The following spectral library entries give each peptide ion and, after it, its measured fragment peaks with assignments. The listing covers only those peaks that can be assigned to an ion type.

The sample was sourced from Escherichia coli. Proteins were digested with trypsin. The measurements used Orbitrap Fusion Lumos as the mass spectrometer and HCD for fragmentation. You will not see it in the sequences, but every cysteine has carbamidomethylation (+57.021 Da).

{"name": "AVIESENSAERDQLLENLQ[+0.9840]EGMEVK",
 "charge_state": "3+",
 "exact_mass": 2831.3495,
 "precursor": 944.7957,
 "msms": [[171.11, 48, "b2"], [201.12, 29, "EV-CO internal"], [215.14, 16, "IE-CO internal"], [229.12, 33, "EV internal"], [243.13, 24, "IE internal"], [246.18, 29, "y2"], [284.20, 35, "b3"], [375.22, 25, "y3"], [413.24, 23, "b4"], [563.29, 38, "y5"], [692.33, 36, "y6"], [715.33, 41, "b13(2+)"], [771.87, 72, "b14(2+)"], [821.37, 62, "y7"], [828.42, 38, "b15(2+)"], [888.09, 41, "y23(3+)"], [892.94, 36, "b16(2+)"], [901.95, 18, "y15(2+)"], [934.46, 17, "y8"], [938.79, 28, "parent-H2O(3+)"], [939.12, 72, "parent-NH3(3+)"], [949.96, 20, "b17(2+)"], [1006.50, 36, "b18(2+)"], [1048.50, 74, "y9"], [1102.53, 33, "y19(2+)"], [1103.03, 54, "y19(2+) 13C"], [1167.05, 29, "y20(2+)"], [1177.54, 80, "y10"], [1202.06, 19, "y21-NH3(2+)"], [1210.57, 100, "y21(2+)"], [1266.09, 19, "y22-H2O(2+)"], [1275.09, 85, "y22(2+)"], [1290.62, 60, "y11"], [1331.63, 67, "y23(2+)"], [1343.63, 22, "b24(2+)"], [1429.65, 20, "b13"], [1542.74, 28, "b14"]]}
Confidence in the match: 99%

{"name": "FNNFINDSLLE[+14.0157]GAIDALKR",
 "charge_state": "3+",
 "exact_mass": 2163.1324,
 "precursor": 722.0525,
 "msms": [[175.12, 13, "y1"], [229.09, 6, "NN internal"], [234.12, 21, "a2"], [245.09, 16, "b2-NH3"], [262.12, 67, "b2"], [300.16, 7, "AID internal"], [359.14, 8, "b3-NH3"], [375.20, 6, "NFI internal"], [376.16, 25, "b3"], [422.26, 11, "y8(2+)"], [487.34, 10, "y4"], [495.24, 14, "a4"], [506.21, 10, "b4-NH3"], [523.23, 21, "b4"], [602.36, 13, "y5"], [650.39, 8, "y12(2+)"], [650.89, 9, "y12(2+) 13C"], [707.90, 18, "y13(2+)"], [715.45, 15, "y6"], [716.05, 10, "parent-H2O(3+)"], [716.38, 46, "parent-NH3(3+)"], [764.92, 84, "y14(2+)"], [786.49, 11, "y7"], [821.47, 98, "y15(2+)"], [843.51, 62, "y8"], [895.00, 50, "y16(2+)"], [943.51, 10, "y17-NH3(2+)"], [952.02, 75, "y17(2+)"], [952.52, 100, "y17(2+) 13C"], [986.57, 59, "y9"], [1009.04, 10, "y18(2+)"], [1009.54, 14, "y18(2+) 13C"], [1065.50, 8, "b9"], [1099.65, 30, "y10"], [1528.84, 6, "y14"]]}
Confidence in the match: 90%